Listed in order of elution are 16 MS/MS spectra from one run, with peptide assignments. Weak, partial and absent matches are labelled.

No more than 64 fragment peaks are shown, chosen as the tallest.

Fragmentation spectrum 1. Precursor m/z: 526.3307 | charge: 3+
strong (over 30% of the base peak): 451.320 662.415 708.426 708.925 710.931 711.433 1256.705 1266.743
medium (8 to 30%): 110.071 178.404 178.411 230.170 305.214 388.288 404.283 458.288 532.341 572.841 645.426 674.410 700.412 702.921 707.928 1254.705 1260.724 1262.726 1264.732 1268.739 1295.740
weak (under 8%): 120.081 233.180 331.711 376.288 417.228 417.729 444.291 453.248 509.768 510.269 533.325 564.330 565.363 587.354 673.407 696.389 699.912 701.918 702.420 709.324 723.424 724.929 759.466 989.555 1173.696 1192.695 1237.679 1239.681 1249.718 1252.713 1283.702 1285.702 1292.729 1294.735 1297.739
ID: (tmtpro)-VQLNRPNK(tmtpro) (prob. 99%)
Mods: a TMTpro tag on the N-terminus and a TMTpro tag on K8
Precursor error: -0.2 ppm
Protein match: Delta(3,5)-Delta(2,4)-dienoyl-CoA isomerase, mitochondrial (ECH1, Q13011)
Residues: 70-77
Residues the ladder does not order: none
Fragment ions:
451.32: y1
565.36: y2
662.42: y3
331.71: y3^2
1173.70: y7
587.35: y7^2
404.28: b1
532.34: b2
645.43: b3
759.47: b4
458.29: b5^2
376.29: a1
305.21: tag ion

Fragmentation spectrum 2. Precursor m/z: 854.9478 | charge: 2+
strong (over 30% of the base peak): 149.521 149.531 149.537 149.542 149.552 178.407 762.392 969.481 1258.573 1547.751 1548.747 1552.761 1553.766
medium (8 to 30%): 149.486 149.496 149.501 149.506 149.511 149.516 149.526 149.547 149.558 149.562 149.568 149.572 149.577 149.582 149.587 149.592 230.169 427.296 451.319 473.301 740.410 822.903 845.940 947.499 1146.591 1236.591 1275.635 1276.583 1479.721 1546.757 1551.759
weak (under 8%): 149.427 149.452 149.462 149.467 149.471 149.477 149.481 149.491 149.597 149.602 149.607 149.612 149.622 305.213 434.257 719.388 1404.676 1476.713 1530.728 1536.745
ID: (tmtpro)-EEGVIDSSDK(tmtpro) with a sodium ion in place of a proton (+21.982 Da); the site is not settled (prob. 40%)
Fragment ions:
451.32: y1
740.41: y4
1146.59: y8
1275.64: y9
434.26: b1
719.39: b4
969.48: b6
1258.57: b9
845.94: p-H2O^2
305.21: tag ion

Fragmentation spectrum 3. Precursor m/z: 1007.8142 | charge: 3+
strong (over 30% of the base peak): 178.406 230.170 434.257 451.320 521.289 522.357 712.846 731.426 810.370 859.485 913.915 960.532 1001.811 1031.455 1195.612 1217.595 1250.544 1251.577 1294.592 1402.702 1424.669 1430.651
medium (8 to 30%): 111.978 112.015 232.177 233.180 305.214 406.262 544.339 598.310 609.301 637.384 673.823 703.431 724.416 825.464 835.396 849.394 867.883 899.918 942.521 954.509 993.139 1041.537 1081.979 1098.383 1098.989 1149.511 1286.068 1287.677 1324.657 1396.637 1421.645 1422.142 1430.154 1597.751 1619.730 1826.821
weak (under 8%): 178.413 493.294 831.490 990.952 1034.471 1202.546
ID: (tmtpro)-ESPLQTPTEDGSEEPGSETSDAK(tmtpro) + a sodium ion in place of a proton (+21.982 Da) (site open) (prob. 90%)
Protein match: Microtubule-associated protein tau (MAPT, P10636)
Residues: 45-67
Fragment ions:
451.32: y1
522.36: y2
637.38: y3
724.42: y4
825.46: y5
954.51: y6
1041.54: y7
1195.61: y9
598.31: y9^2
1324.66: y10
1619.73: y13
810.37: y13^2
867.88: y14^2
1031.46: y17^2
1081.98: y18^2
1202.55: y20^2
1294.59: y22^2
434.26: b1
521.29: b2
731.43: b4
859.49: b5
960.53: b6
1287.68: b9
1402.70: b10
1826.82: b14
1286.07: y22-NH3^2
942.52: b6-H2O
406.26: a1
493.29: a2
703.43: a4
831.49: a5
1001.81: p-H2O^3
305.21: tag ion

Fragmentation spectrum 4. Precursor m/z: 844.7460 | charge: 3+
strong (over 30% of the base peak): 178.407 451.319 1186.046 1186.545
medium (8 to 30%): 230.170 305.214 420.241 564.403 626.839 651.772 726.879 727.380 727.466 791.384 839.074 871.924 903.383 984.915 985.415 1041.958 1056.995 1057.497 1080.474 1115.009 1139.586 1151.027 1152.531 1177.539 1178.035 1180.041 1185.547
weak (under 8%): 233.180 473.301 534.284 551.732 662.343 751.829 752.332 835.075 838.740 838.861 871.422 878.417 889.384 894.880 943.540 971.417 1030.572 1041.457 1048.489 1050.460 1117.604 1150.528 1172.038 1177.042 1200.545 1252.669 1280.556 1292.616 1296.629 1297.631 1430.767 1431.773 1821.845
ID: not identified

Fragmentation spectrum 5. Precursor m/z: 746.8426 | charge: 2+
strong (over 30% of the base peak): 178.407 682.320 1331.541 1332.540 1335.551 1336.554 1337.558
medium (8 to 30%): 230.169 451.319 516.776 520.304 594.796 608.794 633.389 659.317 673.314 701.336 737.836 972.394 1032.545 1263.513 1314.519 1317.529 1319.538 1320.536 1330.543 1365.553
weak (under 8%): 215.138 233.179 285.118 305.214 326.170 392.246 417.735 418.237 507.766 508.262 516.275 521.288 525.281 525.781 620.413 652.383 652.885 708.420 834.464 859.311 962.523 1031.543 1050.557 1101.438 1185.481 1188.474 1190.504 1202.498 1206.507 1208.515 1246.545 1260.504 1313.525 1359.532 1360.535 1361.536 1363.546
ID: unassigned

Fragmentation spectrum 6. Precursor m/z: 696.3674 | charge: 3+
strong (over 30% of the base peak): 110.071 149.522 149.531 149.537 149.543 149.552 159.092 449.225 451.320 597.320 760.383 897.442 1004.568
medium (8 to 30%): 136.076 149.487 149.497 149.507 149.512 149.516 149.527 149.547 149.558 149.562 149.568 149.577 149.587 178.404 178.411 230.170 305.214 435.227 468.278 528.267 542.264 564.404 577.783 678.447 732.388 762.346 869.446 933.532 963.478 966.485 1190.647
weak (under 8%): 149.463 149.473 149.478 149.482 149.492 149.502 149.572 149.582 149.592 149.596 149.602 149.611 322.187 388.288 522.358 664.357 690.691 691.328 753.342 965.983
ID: (tmtpro)-YEYHWADGT(-h2o)NIK(tmtpro) (prob. 55%); alternatively (tmtpro)-YEYHWAD(-h2o)GTNIK(tmtpro) (prob. 30%)
Fragment ions (best match):
451.32: y1
564.40: y2
678.45: y3
933.53: y6
1004.57: y7
1190.65: y8
664.36: y9^2
468.28: b1
597.32: b2
760.38: b3
897.44: b4
449.23: b4^2
542.26: b5^2
577.78: b6^2
762.35: b10^2
753.34: b10-H2O^2
732.39: a3
869.45: a4
690.69: p-NH3^3
110.07: imm(H)
136.08: imm(Y)
159.09: imm(W)
305.21: tag ion

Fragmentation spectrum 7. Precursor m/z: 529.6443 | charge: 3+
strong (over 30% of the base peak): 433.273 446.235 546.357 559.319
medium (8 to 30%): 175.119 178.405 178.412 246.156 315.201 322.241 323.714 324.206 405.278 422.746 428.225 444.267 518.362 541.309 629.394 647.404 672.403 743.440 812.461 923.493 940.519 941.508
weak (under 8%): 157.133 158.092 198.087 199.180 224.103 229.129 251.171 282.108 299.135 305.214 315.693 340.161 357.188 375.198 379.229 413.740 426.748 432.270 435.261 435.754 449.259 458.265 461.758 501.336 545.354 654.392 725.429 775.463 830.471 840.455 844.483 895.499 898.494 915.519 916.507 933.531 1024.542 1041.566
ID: (tmtpro)-QITQS(-h2o)ALLAEAR (prob. 85%); alternatively (tmtpro)-QIT(-h2o)QSALLAEAR (prob. 5%)
Mods: a TMTpro tag on the N-terminus and dehydration on S5
Precursor error: -0.1 ppm
Protein match: DNA-dependent protein kinase catalytic subunit (PRKDC, P78527)
Residues: 2951-2962
Residues the ladder does not order: none
Fragment ions (best match):
175.12: y1
246.16: y2
375.20: y3
446.24: y4
559.32: y5
672.40: y6
743.44: y7
812.46: y8
940.52: y9
1041.57: y10
433.27: b1
546.36: b2
647.40: b3
775.46: b4
844.48: b5
915.52: b6
158.09: y1-NH3
229.13: y2-NH3
357.19: y3-H2O
428.23: y4-H2O
541.31: y5-H2O
654.39: y6-H2O
725.43: y7-H2O
923.49: y9-NH3
461.76: y9-H2O^2
1024.54: y10-NH3
629.39: b3-H2O
898.49: b6-NH3
405.28: a1
518.36: a2
198.09: internal QS(-h2o)
299.14: internal TQS(-h2o)
305.21: tag ion

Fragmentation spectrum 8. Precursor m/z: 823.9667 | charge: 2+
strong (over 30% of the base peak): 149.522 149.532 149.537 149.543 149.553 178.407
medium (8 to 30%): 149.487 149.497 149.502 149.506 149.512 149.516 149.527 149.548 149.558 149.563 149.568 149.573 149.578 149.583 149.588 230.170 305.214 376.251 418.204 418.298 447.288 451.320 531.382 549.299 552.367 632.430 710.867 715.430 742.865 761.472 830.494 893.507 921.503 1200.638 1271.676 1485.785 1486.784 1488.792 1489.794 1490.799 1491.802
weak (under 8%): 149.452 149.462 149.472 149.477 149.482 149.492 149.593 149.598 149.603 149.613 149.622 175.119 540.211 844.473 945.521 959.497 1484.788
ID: (tmtpro)-AALQALGVAEGGER isolated at M+1 (prob. 35%)
Fragment ions:
175.12: y1
418.20: y4
376.25: b1
447.29: b2
305.21: tag ion

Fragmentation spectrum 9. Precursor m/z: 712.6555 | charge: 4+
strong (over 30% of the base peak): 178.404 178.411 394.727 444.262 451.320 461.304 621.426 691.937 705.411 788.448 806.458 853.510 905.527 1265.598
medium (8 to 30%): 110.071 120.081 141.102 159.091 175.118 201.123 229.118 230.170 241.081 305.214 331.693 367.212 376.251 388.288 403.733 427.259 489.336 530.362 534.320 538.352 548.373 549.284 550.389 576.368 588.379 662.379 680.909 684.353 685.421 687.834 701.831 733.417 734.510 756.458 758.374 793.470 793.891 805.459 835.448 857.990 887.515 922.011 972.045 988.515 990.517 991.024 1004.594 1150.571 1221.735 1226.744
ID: (tmtpro)-ALSETVVEESDPK(tmtpro)PAFSK(tmtpro) isolated at M+1 (prob. 99%)
Mods: a TMTpro tag on the N-terminus, a TMTpro tag on K13 and a TMTpro tag on K18
Protein match: Volume-regulated anion channel subunit LRRC8A (LRRC8A, Q8IWT6)
Residues: 172-189
Residues the ladder does not order: E8-D11, P12-K13
Fragment ions:
451.32: y1
538.35: y2
685.42: y3
756.46: y4
853.51: y5
427.26: y5^2
691.94: y7^2
922.01: y11^2
376.25: b1
489.34: b2
576.37: b3
705.41: b4
806.46: b5
905.53: b6
1004.59: b7
788.45: b5-H2O
887.52: b6-H2O
548.37: a3
201.12: internal LS
229.12: internal VE
530.36: internal PK(tmtpro)
120.08: imm(F)
305.21: tag ion

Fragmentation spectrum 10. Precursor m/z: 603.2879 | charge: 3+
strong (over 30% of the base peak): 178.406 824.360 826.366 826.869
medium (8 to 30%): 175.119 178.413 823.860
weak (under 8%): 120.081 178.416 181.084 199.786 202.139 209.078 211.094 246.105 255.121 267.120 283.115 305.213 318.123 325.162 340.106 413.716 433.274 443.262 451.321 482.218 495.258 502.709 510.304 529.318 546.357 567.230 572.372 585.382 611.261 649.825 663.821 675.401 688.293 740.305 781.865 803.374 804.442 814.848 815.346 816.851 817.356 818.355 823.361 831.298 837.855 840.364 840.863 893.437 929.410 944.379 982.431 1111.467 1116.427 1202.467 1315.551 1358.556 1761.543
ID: (tmtpro)-QLEELEEEFC(cam)R + a sodium ion in place of a proton (+21.982 Da) (site open) (prob. 90%)
Protein match: Rho guanine nucleotide exchange factor 1 (ARHGEF1, Q92888)
Residues: 883-893
Fragment ions:
175.12: y1
482.22: y3
611.26: y4
740.31: y5
502.71: y7^2
567.23: y8^2
688.29: y10^2
433.27: b1
546.36: b2
675.40: b3
804.44: b4
318.12: y2-NH3
1116.43: y8-NH3
1358.56: y10-NH3
120.08: imm(F)
305.21: tag ion

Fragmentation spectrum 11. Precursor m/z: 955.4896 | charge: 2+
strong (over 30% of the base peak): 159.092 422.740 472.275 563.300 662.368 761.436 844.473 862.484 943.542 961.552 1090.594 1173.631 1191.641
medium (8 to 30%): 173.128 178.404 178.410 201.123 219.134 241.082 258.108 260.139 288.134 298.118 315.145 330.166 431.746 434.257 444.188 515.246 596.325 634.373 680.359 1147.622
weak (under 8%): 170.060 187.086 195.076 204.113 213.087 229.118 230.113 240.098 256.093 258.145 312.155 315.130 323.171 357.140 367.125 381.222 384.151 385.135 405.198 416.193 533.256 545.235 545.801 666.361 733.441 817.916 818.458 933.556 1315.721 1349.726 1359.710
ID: (tmtpro)-EEVVTVETWQEGSL (prob. 99%)
Mods: a TMTpro tag on the N-terminus
Precursor error: +0.3 ppm
Protein match: Glutathione S-transferase P (GSTP1, P09211)
Residues: 31-44
Residues the ladder does not order: E11-G12, S13-L14
Fragment ions:
219.13: y2
405.20: y4
533.26: y5
434.26: b1
563.30: b2
662.37: b3
761.44: b4
862.48: b5
961.55: b6
1090.59: b7
1191.64: b8
201.12: y2-H2O
258.15: y3-H2O
515.25: y5-H2O
844.47: b5-H2O
943.54: b6-H2O
1173.63: b8-H2O
1359.71: b9-H2O
634.37: a3
733.44: a4
933.56: a6
229.12: internal EV
230.11: internal QE-CO
240.10: internal QE-H2O
258.11: internal QE
260.14: internal TW-CO
288.13: internal TW
312.16: internal TVE-H2O
315.13: internal QEG
315.15: internal WQ
330.17: internal TVE
416.19: internal TWQ
444.19: internal WQE
545.24: internal ETWQ
159.09: imm(W)

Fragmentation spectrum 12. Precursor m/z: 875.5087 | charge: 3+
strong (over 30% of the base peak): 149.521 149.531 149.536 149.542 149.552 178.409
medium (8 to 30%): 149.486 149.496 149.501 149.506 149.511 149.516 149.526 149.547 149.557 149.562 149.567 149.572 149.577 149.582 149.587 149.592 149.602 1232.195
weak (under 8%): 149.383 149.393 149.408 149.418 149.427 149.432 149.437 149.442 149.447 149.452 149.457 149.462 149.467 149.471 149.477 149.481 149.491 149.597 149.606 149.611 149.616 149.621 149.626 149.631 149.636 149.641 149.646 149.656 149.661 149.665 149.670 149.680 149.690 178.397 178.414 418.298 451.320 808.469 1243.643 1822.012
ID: none found

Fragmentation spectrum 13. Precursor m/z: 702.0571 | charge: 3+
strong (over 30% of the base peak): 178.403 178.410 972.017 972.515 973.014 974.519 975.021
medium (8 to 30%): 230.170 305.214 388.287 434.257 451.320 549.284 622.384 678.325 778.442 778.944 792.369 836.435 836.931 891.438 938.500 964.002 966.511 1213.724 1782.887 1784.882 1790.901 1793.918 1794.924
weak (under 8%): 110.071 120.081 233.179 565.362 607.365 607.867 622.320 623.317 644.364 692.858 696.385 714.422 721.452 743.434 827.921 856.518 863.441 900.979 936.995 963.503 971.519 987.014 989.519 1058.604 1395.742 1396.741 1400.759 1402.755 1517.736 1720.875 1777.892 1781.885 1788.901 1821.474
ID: no confident match

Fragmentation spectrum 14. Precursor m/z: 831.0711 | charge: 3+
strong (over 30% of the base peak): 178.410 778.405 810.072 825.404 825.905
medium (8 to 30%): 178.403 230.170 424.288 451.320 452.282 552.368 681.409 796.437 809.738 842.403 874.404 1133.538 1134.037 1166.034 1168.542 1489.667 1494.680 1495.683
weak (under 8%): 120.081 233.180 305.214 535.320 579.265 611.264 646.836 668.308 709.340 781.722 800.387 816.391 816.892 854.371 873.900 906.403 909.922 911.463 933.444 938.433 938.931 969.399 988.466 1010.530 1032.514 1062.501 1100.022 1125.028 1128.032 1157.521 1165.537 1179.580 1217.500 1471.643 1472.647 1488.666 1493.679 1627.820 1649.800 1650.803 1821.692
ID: not identified

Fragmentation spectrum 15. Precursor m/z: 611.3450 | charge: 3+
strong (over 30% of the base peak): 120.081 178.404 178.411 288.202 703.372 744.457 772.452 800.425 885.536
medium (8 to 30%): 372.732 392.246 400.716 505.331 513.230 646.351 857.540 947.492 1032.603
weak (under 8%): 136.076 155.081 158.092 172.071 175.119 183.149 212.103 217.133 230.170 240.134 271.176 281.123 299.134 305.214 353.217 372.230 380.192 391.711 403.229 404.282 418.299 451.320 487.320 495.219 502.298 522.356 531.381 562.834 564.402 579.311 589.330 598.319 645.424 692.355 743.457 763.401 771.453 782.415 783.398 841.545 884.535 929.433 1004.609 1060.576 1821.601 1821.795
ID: (tmtpro)-SIN(-nh3)GILFPGGSVDLR (prob. 70%)
Fragment ions:
175.12: y1
288.20: y2
403.23: y3
502.30: y4
589.33: y5
646.35: y6
703.37: y7
800.43: y8
400.72: y8^2
947.49: y9
1060.58: y10
392.25: b1
505.33: b2
772.45: b5
885.54: b6
1032.60: b7
158.09: y1-NH3
271.18: y2-NH3
782.42: y8-H2O
783.40: y8-NH3
391.71: y8-H2O^2
487.32: b2-H2O
744.46: a5
857.54: a6
1004.61: a7
155.08: internal PG
212.10: internal PGG
299.13: internal PGGS
513.23: internal PGGSVD
120.08: imm(F)
305.21: tag ion

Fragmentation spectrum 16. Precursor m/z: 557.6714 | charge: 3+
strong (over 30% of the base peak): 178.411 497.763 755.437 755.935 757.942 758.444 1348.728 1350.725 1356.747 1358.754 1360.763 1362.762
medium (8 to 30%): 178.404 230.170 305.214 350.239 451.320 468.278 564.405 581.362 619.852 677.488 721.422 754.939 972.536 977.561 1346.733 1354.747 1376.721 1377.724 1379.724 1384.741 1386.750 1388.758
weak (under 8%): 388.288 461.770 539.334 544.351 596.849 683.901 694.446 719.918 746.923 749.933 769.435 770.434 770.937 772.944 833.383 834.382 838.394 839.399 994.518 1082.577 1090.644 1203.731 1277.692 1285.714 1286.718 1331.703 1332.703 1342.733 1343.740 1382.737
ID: (tmtpro)-YLIYDIIK(tmtpro) with a sodium ion in place of a proton (+21.982 Da) (unlocalised) (prob. 40%)
Fragment ions:
451.32: y1
564.41: y2
677.49: y3
977.56: y5
1090.64: y6
1203.73: y7
468.28: b1
581.36: b2
694.45: b3
994.52: b5
305.21: tag ion

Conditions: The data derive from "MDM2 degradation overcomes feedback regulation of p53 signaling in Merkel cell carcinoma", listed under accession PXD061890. Sample species: Homo sapiens. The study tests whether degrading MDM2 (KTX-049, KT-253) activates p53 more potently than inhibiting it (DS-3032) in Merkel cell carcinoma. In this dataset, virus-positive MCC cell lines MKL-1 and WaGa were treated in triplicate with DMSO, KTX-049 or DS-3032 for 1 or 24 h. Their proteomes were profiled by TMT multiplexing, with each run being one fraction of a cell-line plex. Protease used: trypsin. Recorded with HCD fragmentation (instrument: Orbitrap Fusion Lumos).